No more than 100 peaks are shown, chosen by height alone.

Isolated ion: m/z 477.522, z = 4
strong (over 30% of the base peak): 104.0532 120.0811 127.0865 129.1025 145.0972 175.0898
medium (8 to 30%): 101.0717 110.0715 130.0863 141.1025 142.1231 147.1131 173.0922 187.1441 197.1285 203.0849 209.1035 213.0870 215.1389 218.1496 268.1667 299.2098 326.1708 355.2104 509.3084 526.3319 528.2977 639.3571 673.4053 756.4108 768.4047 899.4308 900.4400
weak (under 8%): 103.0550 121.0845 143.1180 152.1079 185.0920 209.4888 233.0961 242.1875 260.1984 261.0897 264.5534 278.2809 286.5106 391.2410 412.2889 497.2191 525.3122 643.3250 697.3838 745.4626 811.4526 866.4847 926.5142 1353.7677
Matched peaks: y1 +K (147.1131); y2 +I (260.1984); y3 +M (391.2410); y4 +H (528.2977); y5 +D (643.3250); y6 +I (756.4108); y8 +GI (926.5142); y14++ (811.4526); b2 +IT (215.1389); y1-H2O (129.1025); y1-NH3 (130.0863); y2-H2O (242.1875); b2-H2O (197.1285); b3-H2O (268.1667); a2 (187.1441); int(PDL) (326.1708); int(IDHM) (497.2191); imm. M (104.0532); imm. H (110.0715)
Possible identities:
* ITAPDLKELGIIDHMIK - 99%
Mods: none
Chemical formula: C86H147N21O25S
Monoisotopic mass: 1906.0598 Da
Explained intensity: 36%
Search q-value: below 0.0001
Source protein: Acetyl-coenzyme A carboxylase carboxyl transferase subunit alpha (accA, O34847)
Protein positions: 249-265
Neutral mass: 1906.059 Da

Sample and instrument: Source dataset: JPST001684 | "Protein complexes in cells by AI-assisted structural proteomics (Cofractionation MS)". Sample species: Bacillus subtilis subsp. subtilis str. 168. Recorded for this sample: strain: 168. Peptides were produced with trypsin as the protease. Run on Q Exactive.